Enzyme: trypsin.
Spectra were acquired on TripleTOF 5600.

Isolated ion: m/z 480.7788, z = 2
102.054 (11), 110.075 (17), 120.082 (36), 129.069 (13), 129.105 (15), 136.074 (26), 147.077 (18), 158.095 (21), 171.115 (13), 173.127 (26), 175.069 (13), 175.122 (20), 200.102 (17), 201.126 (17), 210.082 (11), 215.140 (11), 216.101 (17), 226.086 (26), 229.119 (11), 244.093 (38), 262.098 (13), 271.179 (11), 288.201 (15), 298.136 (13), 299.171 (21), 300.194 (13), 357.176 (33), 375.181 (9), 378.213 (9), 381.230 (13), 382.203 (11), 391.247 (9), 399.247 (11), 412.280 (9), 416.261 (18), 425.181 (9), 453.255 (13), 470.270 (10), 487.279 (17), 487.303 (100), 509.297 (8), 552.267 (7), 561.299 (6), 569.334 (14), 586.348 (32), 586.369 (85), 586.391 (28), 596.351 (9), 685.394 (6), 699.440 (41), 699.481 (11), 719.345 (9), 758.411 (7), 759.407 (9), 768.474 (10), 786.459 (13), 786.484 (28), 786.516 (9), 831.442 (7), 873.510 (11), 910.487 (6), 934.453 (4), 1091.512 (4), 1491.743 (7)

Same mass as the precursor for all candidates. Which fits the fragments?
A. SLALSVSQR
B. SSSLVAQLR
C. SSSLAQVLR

Best fit: B
Count of matched b and y ions: 3 for A, 10 for B and 8 for C.

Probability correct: 0.99
Assignments:
a2 147.08
y1-NH3 158.10
b2 175.07
y1 175.12
internal AQ 200.10
b3-H2O 244.09
y2-NH3 271.18
y2 288.20
internal VAQ 299.17
b4-H2O 357.18
b4 375.18
y3 416.26
y4-NH3 470.27
y4 487.30
y5-NH3 569.33
y5 586.37
y6 699.44
y7-H2O 768.47
y7 786.48
y8 873.51